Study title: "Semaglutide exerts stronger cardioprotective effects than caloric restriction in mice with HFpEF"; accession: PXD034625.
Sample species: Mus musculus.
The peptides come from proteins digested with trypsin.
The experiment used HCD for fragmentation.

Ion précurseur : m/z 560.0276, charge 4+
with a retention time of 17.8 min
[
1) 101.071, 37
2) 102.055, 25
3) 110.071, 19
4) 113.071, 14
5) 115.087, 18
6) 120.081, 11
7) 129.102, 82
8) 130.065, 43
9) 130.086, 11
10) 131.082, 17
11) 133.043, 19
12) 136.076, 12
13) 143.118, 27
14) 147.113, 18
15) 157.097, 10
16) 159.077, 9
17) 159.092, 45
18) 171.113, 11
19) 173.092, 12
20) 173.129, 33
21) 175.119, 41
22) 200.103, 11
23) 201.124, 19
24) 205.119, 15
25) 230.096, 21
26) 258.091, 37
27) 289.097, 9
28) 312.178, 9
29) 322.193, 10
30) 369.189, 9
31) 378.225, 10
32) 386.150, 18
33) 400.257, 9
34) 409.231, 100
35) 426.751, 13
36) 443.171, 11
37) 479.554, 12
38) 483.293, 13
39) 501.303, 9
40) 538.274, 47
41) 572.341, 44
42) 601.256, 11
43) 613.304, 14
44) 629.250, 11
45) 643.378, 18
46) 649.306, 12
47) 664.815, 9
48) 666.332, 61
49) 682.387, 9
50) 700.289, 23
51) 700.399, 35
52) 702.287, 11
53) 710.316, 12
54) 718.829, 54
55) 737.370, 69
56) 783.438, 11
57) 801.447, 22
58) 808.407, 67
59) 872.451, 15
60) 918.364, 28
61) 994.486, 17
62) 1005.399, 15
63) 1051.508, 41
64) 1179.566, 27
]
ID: KTAVTAAGTPC[+57.0215]QGWAAQEPHR, probability 99%
Modified residues: carbamidomethylation on C11; Elemental formula: C95H149N31O30S; Calculated mass: 2236.0807 Da; Error: +0.3 ppm; Explained intensity: 78%; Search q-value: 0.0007; Protein match: Plasminogen (Plg, P20918); Position in protein: 492-512; Cleavage: one end was not made by the enzyme; Order not shown by the fragments: K1-V4, P10-C11
Explained peaks: 101.071: Imm-Q, 102.055: Imm-E, 110.071: Imm-H, 131.082: int(GT-CO), 133.043: Imm-C(cam), 143.118: int(AV-CO), 159.077: int(GT), 159.092: Imm-W, 171.113: int(AV), 173.092: int(TA), 173.129: int(VT-CO), 175.119: y1+, 200.103: int(AQ), 201.124: int(VT), 205.119: y3++, 230.096: int(PC[+57.0215]-CO), 258.091: int(PC[+57.0215]), 289.097: int(C[+57.0215]Q), 312.178: y2+, 322.193: b7++, 369.189: y6++, 386.150: int(PC[+57.0215]Q), 400.257: b4+, 409.231: y3+, 443.171: int(PC[+57.0215]QG), 479.554: y12+++, 483.293: b5-H2O+, 501.303: b5+, 538.274: y4+, 572.341: b6+, 613.304: b13-H2O++, 629.250: int(PC[+57.0215]QGW), 643.378: b7+, 649.306: y5-NH3+, 666.332: y5+, 682.387: b8-H2O+, 700.289: int(PC[+57.0215]QGWA), 700.399: b8+, 710.316: y12-NH3++, 718.829: y12++, 737.370: y6+, 783.438: b9-H2O+, 801.447: b9+, 808.407: y7+, 994.486: y8+, 1051.508: y9+, 1179.566: y10+